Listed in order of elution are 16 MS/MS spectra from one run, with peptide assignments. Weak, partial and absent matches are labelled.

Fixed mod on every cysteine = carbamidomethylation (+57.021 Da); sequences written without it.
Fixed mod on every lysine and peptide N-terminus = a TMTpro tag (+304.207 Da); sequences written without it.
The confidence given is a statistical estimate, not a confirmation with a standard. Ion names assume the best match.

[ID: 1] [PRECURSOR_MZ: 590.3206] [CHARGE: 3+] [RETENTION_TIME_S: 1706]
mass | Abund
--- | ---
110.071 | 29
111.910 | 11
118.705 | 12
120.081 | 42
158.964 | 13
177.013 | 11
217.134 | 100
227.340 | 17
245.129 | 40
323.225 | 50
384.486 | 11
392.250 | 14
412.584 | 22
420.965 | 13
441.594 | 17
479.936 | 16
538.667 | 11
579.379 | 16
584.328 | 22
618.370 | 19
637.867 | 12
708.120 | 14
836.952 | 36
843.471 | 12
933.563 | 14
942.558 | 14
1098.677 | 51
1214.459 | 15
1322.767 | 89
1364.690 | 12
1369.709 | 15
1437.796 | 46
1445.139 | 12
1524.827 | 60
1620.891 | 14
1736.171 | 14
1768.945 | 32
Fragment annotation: -
Interpretation: unassigned

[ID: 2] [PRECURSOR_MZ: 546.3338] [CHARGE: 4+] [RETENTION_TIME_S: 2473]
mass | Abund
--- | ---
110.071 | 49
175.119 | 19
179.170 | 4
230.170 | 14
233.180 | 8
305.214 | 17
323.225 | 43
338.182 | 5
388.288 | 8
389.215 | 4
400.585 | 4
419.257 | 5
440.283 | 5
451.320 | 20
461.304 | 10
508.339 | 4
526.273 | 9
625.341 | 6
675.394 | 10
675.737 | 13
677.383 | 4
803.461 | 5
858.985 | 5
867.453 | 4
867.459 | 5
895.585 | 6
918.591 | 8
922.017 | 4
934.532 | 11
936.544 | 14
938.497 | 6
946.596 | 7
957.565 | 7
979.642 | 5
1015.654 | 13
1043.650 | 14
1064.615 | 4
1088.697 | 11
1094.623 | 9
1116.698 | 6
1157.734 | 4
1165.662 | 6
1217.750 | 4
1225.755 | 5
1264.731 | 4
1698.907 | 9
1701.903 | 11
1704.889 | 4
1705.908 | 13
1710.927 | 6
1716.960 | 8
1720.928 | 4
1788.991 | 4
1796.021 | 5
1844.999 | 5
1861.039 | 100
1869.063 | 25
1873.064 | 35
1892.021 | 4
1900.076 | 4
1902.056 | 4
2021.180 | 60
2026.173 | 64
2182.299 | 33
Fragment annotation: -
Interpretation: no peptide assigned

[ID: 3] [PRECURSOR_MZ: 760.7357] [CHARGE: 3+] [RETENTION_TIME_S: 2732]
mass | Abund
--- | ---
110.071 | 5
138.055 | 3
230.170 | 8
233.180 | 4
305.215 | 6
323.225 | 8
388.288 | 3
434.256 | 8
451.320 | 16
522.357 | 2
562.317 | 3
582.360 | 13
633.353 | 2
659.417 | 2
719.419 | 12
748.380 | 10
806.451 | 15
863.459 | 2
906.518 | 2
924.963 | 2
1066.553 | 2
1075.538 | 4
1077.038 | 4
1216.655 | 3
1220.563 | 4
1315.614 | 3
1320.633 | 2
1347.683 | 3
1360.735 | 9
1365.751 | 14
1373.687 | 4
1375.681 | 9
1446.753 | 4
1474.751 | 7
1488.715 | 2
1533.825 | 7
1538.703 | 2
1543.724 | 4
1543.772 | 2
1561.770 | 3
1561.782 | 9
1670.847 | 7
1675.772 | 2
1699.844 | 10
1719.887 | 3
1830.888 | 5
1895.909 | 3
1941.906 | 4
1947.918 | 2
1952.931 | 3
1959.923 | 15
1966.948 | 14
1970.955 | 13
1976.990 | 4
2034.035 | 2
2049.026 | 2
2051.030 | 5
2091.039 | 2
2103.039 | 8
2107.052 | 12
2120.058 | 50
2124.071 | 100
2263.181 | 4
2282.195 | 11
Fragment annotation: -
Interpretation: no confident match

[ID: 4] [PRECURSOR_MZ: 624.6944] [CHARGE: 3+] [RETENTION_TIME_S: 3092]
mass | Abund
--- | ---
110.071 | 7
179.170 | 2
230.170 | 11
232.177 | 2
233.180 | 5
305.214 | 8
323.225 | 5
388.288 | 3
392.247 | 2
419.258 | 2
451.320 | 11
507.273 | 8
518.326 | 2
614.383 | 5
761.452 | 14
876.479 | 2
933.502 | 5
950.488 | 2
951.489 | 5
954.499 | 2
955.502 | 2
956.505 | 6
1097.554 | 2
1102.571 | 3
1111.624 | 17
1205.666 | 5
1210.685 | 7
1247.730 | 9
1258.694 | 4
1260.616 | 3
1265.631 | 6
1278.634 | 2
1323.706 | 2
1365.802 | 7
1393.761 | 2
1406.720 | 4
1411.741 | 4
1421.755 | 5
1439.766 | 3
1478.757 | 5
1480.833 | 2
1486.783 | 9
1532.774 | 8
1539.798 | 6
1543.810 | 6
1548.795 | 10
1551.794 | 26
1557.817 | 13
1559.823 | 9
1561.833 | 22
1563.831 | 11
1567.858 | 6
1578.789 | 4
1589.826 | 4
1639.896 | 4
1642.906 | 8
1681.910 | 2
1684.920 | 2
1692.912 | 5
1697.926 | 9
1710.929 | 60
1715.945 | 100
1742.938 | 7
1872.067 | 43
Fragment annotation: [(451.320, "y1"), (614.383, "y2"), (761.452, "y3"), (876.479, "y4"), (933.502, "y5"), (1365.802, "y6"), (1480.833, "y7"), (392.247, "b1"), (507.273, "b2"), (1111.624, "b5"), (1258.694, "b6"), (1421.755, "b7"), (1393.761, "a7"), (1872.067, "parent"), (305.214, "whole tag")]
Interpretation: SDKGDFYK
Confidence in the match: 90%
Alternatives: nothing close
Mods: only the fixed ones | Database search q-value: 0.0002

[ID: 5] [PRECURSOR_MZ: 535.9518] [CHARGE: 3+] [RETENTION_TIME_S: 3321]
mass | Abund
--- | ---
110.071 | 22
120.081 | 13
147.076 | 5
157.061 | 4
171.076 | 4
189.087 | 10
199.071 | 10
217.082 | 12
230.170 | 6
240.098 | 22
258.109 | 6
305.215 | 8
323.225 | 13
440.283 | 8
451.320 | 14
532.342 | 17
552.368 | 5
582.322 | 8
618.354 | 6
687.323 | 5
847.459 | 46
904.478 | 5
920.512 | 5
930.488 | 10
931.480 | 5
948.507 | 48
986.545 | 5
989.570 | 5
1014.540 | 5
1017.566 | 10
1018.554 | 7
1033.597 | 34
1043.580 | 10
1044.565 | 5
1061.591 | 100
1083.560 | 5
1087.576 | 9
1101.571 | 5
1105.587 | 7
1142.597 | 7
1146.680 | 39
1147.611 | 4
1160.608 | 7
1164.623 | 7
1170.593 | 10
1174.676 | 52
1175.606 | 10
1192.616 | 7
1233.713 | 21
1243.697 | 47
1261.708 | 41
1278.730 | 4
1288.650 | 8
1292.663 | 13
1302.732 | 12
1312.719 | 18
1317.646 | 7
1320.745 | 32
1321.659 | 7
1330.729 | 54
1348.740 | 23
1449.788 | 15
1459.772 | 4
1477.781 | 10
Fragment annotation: -
Interpretation: not identified

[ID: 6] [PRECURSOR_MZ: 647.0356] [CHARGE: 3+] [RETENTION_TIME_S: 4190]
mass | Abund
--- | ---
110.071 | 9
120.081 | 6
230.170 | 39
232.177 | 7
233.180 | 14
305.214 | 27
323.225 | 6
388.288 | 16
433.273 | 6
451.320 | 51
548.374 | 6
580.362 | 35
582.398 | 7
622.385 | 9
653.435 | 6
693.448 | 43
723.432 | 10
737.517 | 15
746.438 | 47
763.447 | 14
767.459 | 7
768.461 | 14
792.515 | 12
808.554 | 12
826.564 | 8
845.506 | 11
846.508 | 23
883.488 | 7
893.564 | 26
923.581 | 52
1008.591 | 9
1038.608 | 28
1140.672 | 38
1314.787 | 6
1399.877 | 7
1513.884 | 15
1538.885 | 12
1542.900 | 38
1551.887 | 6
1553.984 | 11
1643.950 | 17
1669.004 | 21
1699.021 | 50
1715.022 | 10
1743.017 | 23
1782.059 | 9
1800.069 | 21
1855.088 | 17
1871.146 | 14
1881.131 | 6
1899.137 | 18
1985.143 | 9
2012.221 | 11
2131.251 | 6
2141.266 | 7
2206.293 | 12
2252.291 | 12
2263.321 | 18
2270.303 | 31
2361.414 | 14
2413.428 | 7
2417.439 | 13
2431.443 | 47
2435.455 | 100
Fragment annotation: -
Interpretation: unknown

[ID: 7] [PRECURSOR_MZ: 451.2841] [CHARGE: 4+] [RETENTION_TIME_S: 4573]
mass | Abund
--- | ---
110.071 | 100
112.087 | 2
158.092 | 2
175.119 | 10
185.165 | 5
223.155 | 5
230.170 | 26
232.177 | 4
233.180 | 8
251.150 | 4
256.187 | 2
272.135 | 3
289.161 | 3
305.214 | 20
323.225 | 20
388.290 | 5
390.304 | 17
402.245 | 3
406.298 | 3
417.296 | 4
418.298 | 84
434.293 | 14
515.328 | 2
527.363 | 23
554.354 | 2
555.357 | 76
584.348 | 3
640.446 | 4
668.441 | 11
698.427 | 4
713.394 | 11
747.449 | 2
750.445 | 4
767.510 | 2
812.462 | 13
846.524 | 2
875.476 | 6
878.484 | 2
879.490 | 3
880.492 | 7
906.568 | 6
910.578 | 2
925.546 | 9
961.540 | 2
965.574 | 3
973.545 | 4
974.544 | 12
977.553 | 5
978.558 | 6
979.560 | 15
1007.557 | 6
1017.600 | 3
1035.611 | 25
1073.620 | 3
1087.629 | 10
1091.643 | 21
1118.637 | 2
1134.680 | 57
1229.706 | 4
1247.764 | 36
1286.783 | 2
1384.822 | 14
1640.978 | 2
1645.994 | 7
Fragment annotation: -
Interpretation: not identified

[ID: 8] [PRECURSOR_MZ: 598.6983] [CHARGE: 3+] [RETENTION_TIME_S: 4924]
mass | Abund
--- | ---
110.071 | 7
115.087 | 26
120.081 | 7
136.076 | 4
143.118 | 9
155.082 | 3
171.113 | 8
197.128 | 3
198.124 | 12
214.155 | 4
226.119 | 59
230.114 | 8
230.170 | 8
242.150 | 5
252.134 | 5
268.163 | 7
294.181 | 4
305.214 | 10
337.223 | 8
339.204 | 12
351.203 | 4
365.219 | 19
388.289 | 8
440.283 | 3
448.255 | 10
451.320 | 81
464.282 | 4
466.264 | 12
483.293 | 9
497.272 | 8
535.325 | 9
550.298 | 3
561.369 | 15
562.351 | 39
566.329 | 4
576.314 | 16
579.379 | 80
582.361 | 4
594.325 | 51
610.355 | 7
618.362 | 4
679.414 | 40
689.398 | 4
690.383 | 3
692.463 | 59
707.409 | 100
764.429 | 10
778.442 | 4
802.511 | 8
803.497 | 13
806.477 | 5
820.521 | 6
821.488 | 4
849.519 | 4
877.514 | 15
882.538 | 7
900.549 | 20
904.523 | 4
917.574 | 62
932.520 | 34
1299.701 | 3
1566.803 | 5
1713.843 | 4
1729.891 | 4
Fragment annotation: -
Interpretation: not identified

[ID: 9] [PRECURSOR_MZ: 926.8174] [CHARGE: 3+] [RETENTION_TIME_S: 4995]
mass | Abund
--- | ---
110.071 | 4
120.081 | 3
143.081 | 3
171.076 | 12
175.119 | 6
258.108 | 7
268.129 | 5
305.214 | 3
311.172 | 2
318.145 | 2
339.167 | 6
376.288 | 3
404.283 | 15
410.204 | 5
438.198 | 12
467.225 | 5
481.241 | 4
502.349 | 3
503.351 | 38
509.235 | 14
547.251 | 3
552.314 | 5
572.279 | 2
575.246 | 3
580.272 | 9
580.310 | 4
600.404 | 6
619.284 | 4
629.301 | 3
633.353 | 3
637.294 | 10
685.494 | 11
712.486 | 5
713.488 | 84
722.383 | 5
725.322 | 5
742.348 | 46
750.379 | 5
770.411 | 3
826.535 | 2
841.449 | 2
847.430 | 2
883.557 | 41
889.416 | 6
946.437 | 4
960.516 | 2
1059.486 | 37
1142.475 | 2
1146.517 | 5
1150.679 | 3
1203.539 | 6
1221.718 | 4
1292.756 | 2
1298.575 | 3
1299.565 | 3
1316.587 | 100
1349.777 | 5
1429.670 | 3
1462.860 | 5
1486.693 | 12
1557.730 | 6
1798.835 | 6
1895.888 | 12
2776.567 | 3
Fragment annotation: -
Interpretation: unidentified

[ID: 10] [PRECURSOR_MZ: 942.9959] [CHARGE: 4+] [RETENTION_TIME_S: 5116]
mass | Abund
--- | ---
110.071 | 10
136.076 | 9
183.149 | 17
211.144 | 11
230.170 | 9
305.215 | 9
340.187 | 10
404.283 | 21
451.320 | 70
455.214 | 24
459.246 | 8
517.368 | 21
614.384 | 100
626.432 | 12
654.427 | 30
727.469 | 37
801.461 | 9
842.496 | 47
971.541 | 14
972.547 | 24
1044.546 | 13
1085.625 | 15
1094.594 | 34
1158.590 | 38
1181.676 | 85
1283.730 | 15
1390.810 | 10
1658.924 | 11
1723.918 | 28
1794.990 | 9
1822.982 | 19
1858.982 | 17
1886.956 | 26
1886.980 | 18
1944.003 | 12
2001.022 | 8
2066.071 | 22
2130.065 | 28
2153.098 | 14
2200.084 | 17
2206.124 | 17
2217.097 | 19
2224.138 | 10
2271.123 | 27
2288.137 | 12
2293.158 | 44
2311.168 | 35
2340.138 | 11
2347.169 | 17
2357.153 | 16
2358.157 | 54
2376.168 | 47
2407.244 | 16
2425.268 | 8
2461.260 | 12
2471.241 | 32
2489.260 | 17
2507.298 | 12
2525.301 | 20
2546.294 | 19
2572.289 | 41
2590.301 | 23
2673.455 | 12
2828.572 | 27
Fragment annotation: -
Interpretation: unidentified

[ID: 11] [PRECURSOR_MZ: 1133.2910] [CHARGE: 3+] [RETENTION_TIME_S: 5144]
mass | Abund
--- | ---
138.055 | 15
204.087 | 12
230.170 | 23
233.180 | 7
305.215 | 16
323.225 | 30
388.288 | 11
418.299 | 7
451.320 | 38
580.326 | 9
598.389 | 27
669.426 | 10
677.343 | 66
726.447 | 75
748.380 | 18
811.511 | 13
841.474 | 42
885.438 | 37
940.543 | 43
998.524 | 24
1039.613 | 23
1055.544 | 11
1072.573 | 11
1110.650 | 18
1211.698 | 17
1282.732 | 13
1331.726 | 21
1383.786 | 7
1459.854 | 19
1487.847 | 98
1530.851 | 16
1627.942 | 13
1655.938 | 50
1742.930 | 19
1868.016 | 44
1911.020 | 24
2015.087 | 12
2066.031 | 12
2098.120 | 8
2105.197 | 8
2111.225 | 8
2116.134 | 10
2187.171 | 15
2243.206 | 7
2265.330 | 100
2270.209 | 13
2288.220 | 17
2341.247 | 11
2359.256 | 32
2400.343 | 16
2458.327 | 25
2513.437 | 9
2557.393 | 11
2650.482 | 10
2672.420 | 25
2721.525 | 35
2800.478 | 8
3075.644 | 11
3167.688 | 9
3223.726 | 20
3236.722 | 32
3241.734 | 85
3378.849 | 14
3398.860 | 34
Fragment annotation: [(451.320, "y1"), (598.389, "y2"), (2187.171, "y13"), (418.299, "b1"), (2800.478, "b19"), (305.215, "whole tag")]
Interpretation: LLLHGFPEFWYSWRHQLREFK
Confidence in the match: 60%
Alternatives: none of these - 40%

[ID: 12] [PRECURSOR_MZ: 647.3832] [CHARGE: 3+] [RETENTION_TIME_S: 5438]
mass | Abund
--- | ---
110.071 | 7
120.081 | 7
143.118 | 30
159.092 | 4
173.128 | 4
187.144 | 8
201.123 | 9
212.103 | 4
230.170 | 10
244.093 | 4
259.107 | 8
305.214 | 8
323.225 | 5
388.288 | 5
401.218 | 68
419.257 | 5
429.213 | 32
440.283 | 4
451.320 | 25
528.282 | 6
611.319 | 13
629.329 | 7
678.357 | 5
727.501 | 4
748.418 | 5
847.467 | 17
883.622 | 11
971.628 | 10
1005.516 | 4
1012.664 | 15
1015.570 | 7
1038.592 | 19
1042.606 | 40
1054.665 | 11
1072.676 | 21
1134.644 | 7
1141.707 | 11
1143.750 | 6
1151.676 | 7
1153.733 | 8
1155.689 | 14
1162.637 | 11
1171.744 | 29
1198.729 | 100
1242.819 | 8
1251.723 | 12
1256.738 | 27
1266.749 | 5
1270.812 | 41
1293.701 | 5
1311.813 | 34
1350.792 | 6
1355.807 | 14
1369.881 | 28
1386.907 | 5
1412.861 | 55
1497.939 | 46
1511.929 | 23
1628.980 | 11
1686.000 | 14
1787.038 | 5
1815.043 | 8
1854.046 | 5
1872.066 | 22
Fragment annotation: -
Interpretation: no confident match

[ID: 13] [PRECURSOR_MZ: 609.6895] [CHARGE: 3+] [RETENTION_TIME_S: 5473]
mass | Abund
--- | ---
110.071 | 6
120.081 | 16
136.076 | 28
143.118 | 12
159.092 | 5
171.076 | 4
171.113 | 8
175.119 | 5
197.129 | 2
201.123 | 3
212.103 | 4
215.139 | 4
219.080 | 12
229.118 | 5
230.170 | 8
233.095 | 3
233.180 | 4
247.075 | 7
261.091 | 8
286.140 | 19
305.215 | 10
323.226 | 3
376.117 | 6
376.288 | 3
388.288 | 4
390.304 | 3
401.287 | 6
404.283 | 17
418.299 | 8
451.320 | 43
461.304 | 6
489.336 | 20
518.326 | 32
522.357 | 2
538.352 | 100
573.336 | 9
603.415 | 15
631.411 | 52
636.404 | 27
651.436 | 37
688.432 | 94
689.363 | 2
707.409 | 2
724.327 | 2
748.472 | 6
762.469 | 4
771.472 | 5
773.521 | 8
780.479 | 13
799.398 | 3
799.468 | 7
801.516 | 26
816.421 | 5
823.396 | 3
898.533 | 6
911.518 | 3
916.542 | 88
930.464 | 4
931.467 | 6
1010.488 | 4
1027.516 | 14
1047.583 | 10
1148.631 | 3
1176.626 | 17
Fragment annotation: -
Interpretation: unassigned

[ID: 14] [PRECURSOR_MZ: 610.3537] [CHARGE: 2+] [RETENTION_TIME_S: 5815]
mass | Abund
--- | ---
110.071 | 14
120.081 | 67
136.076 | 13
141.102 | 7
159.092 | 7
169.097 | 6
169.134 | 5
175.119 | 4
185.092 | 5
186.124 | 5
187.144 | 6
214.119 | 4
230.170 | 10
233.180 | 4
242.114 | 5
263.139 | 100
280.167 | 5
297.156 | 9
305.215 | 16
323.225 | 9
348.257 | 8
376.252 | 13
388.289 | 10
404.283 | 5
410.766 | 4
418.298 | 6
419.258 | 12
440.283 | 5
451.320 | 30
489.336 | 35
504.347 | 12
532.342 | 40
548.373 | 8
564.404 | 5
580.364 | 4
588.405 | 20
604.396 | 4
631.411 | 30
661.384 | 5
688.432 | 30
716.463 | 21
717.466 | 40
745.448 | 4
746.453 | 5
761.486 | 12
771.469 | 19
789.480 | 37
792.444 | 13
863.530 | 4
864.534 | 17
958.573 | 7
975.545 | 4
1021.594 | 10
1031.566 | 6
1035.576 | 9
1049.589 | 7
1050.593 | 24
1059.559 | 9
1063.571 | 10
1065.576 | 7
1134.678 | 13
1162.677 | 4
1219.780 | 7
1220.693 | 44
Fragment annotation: -
Interpretation: unknown

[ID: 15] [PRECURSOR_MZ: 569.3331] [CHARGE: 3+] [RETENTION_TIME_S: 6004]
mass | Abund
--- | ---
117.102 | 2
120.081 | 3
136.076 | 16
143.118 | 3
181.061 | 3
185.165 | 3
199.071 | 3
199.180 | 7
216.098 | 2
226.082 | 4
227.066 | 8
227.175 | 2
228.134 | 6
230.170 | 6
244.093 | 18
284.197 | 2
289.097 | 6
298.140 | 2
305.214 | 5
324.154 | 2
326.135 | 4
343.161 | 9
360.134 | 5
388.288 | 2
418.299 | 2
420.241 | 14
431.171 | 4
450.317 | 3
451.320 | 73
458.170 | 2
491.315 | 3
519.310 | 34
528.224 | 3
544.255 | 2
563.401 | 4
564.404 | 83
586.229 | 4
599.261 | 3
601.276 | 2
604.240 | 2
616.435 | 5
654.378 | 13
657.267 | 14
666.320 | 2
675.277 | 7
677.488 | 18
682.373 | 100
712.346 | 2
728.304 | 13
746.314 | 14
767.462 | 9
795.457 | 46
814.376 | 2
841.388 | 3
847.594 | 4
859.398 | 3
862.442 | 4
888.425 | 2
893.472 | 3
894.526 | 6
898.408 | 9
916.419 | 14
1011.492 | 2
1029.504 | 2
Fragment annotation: -
Interpretation: not identified

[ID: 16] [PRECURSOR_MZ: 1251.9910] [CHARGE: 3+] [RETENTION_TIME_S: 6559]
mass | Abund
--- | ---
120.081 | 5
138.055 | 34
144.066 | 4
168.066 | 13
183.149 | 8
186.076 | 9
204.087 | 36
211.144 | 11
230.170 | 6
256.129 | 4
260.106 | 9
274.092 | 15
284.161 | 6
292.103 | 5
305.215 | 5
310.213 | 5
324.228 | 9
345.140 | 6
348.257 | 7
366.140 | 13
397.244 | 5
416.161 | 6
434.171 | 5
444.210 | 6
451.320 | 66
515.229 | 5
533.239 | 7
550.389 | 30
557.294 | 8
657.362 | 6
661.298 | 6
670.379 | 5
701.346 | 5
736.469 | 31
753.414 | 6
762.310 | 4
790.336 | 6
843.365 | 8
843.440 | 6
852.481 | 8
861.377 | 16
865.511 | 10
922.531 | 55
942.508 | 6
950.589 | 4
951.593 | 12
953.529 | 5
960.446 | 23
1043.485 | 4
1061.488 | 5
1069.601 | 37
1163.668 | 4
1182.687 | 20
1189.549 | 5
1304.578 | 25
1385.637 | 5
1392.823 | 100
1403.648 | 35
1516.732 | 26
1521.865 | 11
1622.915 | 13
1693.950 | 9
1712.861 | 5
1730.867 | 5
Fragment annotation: -
Interpretation: none found

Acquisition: Source organism: Rattus norvegicus. Conditions of this sample: material: hippocampus; time: young adult (8 weeks old at start); tmt mix: ethanol gavage and water gavage rats; fraction: 6. Proteolysis: trypsin. What were the spectra measured on? Q Exactive HF.